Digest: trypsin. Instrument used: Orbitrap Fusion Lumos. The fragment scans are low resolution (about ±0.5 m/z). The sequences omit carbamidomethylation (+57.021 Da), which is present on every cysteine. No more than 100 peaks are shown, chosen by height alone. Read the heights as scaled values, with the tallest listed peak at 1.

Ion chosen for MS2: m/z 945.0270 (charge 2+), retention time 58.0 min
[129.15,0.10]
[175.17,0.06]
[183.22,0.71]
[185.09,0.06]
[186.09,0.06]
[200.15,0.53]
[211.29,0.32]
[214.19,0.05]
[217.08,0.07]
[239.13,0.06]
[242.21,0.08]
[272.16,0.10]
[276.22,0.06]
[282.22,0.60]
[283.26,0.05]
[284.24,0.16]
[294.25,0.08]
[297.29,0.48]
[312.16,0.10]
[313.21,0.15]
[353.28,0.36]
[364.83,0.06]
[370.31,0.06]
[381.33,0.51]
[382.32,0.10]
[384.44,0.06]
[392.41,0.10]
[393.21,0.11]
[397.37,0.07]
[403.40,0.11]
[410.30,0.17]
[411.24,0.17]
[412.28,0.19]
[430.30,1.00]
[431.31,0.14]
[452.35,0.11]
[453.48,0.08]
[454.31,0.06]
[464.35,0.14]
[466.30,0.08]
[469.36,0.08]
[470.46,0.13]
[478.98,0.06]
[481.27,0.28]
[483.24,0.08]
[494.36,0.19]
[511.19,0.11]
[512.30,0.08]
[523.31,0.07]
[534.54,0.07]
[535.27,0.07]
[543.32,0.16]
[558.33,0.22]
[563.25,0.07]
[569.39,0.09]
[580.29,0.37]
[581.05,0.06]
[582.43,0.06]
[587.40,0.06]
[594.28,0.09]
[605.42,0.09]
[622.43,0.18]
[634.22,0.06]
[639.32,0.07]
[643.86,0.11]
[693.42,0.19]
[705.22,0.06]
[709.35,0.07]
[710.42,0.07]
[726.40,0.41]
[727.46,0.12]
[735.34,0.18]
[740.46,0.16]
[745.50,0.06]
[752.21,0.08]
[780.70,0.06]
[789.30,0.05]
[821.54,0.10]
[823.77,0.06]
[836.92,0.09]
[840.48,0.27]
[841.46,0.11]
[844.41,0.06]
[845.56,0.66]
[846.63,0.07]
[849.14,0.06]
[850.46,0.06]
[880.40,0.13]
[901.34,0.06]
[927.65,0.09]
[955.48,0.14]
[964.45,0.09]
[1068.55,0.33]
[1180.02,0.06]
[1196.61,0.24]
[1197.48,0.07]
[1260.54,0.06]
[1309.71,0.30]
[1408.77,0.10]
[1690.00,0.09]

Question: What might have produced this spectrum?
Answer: AQPIAVIQIDNPAKPGEK, probability 99%

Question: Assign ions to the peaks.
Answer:
y2+: 276.22
y4+: 430.30
y5+: 558.33
y7+: 726.40
y8+: 840.48
y9+: 955.48
y10+: 1068.55
y11+: 1196.61
y12+: 1309.71
y13+: 1408.77
y14++: 740.46
y16+: 1690.00
y16++: 845.56
b2+: 200.15
b3+: 297.29
b4+: 410.30
b5+: 481.27
b6+: 580.29
b7+: 693.42
b8+: 821.54
y1-H2O+: 129.15
y7-NH3+: 709.35
y9-H2O++: 469.36
b2-NH3+: 183.22
b4-NH3+: 393.21
b5-NH3+: 464.35
b6-NH3+: 563.25
y4+ M+1: 431.31
y7+ M+1: 727.46
y8+ M+1: 841.46
y11+ M+1: 1197.48

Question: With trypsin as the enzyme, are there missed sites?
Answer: No missed sites.